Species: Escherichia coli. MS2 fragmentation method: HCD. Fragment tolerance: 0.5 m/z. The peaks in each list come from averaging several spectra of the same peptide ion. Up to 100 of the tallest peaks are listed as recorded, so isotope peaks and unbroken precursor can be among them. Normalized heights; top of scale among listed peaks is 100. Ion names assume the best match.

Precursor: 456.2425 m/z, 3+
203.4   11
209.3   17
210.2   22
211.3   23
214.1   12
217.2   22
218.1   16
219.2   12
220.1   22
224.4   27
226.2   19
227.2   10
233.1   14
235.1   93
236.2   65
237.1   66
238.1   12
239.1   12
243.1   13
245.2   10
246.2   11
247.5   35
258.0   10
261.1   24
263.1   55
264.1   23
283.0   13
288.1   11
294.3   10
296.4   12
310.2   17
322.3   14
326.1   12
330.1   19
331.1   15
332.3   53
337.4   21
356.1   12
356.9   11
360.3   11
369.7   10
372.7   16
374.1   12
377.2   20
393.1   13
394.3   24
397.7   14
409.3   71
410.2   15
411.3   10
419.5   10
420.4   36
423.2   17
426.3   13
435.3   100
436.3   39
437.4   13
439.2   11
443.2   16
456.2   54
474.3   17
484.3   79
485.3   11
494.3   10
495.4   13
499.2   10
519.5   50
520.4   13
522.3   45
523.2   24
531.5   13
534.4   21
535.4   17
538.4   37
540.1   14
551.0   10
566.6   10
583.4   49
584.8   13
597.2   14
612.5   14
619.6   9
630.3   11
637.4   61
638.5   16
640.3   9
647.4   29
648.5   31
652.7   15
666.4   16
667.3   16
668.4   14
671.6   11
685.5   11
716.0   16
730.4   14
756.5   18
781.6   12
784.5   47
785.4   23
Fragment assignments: y3 at 337.4, y4 at 484.3, y5 at 583.4, b2 at 237.1, b3 at 294.3, b4 at 409.3, b5 at 522.3, b6 at 637.4, b7 at 784.5, b4 M+1 at 410.2, y4 M+1 at 485.3, b6 M+1 at 638.5, b7 M+1 at 785.4
Best match: VHGDIDFVM[Oxidation]L[Label:13C(6)]AK
ID confidence: 99%
Chemical formula: C55[13C]6H97N15O18S
Calculated monoisotopic mass: 1365.7058 Da
Intensity explained: 23%
Backbone bonds with an ion: 8 of 11
Taxon: Escherichia coli
Order not fixed by the main ion series: V1-H2, L10-K12